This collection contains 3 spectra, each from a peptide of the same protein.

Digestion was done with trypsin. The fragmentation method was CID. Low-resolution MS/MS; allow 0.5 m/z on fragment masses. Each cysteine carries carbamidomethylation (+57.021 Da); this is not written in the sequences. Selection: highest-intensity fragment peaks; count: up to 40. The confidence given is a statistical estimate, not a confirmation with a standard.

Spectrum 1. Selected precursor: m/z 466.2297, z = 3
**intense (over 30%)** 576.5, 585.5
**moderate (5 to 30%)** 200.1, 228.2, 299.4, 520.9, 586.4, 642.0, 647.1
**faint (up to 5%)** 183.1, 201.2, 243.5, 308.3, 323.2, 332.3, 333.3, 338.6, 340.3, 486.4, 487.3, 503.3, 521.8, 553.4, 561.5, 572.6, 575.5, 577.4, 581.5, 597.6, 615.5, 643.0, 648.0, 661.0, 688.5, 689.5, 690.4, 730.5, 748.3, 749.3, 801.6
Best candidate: NLEYFDEPNKK (confidence 99%)
Assignments:
* 228.2 = b2
* 299.4 = y5-H2O 2+
* 308.3 = y5 2+
* 486.4 = y4
* 487.3 = y4 M+1
* 503.3 = b4-NH3
* 520.9 = y8 2+
* 576.5 = y9-H2O 2+
* 585.5 = y9 2+
* 642.0 = y10 2+

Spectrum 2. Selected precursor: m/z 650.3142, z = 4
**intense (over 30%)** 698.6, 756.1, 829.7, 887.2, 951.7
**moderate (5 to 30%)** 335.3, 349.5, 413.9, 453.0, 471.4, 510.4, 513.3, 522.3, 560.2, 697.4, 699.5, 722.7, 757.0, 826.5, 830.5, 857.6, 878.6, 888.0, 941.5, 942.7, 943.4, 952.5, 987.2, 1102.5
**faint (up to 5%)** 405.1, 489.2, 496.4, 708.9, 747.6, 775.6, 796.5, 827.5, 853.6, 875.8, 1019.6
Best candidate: LRDQLAEDFDVNYDESQSIGKR (confidence 99%)
Assignments:
* 413.9 = b7 2+
* 453.0 = y8 2+
* 471.4 = b8 2+
* 496.4 = b4-NH3
* 510.4 = y9 2+
* 513.3 = b4
* 697.4 = b6
* 698.6 = y12 2+
* 708.9 = b12 2+
* 756.1 = y13 2+
* 775.6 = y7
* 826.5 = b7
* 827.5 = b7 M+1
* 829.7 = y14 2+
* 887.2 = y15 2+
* 941.5 = b8
* 951.7 = y16 2+
* 987.2 = y17 2+
* 1019.6 = y9

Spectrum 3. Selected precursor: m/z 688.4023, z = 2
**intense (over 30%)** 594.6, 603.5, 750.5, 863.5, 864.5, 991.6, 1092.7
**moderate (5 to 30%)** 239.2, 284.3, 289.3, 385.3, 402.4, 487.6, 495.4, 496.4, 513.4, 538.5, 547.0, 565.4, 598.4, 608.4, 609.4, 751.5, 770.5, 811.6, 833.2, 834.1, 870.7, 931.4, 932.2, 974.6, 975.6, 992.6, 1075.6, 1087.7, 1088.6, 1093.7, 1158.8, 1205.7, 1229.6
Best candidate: VAITQLNAYIAAK (confidence 99%)
Assignments:
* 284.3 = b3
* 289.3 = y3
* 385.3 = b4
* 402.4 = y4
* 495.4 = b5-H2O
* 496.4 = b5-NH3 or y9 2+
* 513.4 = b5
* 547.0 = y10 2+
* 565.4 = y5
* 594.6 = y11-H2O 2+
* 598.4 = a6
* 603.5 = y11 2+
* 608.4 = b6-H2O
* 750.5 = y7
* 751.5 = y7 M+1
* 811.6 = b8
* 863.5 = y8
* 864.5 = y8 M+1
* 974.6 = b9
* 975.6 = b9 M+1
* 991.6 = y9
* 992.6 = y9 M+1
* 1075.6 = y10-NH3
* 1087.7 = b10
* 1088.6 = b10 M+1
* 1092.7 = y10
* 1093.7 = y10 M+1
* 1158.8 = b11
* 1205.7 = y11
* 1229.6 = b12

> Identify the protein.
Glycine--tRNA ligase (glyQS, Q6MNT9, Bdellovibrio bacteriovorus).

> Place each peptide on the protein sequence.
NLEYFDEPNKK (287-297), LRDQLAEDFDVNYDESQSIGKR (369-390), VAITQLNAYIAAK (428-440).

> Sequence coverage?
46 of 446 amino acid residues (10%).